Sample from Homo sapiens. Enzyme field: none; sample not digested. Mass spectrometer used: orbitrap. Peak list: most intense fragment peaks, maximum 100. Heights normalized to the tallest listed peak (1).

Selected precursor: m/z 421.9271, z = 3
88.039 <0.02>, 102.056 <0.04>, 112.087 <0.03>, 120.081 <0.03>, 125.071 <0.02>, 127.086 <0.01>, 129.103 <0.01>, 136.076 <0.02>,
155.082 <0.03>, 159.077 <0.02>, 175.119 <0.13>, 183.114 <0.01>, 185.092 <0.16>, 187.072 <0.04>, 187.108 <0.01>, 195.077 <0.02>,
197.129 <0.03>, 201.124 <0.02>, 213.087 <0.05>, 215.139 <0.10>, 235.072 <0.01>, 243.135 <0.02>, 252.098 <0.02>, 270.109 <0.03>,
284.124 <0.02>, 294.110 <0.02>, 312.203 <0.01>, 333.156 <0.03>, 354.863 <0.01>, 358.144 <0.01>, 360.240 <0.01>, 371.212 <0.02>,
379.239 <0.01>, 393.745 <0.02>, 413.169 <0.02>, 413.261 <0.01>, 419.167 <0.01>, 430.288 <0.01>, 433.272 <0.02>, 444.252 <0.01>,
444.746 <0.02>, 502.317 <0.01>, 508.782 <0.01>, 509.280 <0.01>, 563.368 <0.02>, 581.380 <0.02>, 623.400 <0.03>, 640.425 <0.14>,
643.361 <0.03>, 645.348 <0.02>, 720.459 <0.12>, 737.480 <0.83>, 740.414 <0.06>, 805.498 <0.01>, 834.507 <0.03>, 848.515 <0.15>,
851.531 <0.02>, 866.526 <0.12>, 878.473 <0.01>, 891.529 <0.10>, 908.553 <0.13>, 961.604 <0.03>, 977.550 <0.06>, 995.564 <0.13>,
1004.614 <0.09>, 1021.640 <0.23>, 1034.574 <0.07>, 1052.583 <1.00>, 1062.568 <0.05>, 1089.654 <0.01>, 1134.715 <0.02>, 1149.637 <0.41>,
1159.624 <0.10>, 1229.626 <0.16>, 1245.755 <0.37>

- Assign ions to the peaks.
  m/z 1021.64: y(9)
m/z 175.12: y(1)
m/z 908.55: y(8)
m/z 215.14: a(2)
m/z 891.53: y(8)-17
m/z 1004.61: y(9)-17
m/z 102.06: a(1)
m/z 112.09: immonium R-17
m/z 834.51: y(7)-17
m/z 851.53: y(7)
m/z 1134.72: y(10)
m/z 243.14: b(2)
m/z 1089.65: b(10)

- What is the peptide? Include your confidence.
  1) ELLGPRPGLRR: 98%
Likely co-fragmented peptide: DPGEEPPIVRR (3+, m/z 422.23): b(2) 213.09, b(3) 270.11, y(3) 430.29, y(5) 640.43, y(6) 737.48, y(7) 866.53, y(8) 995.56, y(9) 1052.58, y(10) 1149.64